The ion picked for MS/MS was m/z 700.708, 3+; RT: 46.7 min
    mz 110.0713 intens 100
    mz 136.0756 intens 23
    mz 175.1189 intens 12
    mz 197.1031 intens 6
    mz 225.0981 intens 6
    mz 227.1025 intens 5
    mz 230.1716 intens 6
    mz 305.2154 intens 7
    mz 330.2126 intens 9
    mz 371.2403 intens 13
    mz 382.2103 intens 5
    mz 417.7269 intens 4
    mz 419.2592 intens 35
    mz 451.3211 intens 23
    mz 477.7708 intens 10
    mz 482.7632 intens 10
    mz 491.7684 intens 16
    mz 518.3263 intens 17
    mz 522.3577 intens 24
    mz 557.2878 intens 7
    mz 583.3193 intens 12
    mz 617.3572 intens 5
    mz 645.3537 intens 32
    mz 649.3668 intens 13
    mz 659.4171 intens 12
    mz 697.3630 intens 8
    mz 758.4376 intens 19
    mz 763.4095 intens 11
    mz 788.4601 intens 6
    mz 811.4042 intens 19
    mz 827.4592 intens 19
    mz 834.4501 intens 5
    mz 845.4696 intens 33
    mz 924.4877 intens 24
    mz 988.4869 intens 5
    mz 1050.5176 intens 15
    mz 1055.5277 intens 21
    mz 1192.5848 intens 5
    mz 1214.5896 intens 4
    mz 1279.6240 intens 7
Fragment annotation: {"immonium H": 110.0713, "b1": 419.2592, "y2": 522.3577, "immonium Y": 136.0756, "y1": 451.3211, "b2": 518.3263, "b7": 1050.5176, "b3": 649.3668, "y3": 659.4171, "y7++": 583.3193, "b4": 763.4095, "y3++": 330.2126, "whole tag": 305.2154, "y4": 788.4601, "b5": 834.4501}
First choice: [+304.2071]-NVMNATDYVEHAK[+304.2071]
How sure: confident, 99%
Explained intensity: 51%
Bonds covered: 11 of 12
Protein: Syntaxin-2 (STX2, P32856)
Residues: 235-247
Protein's organism: Homo sapiens

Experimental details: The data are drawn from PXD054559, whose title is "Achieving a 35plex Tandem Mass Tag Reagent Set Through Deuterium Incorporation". The sample originates from Homo sapiens. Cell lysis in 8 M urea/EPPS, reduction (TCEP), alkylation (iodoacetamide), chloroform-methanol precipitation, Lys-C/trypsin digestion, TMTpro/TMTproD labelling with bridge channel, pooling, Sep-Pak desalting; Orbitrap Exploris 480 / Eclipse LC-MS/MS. Sample conditions: material: cells. Enzymatic digestion was performed using trypsin. Tandem mass spectra were obtained by HCD.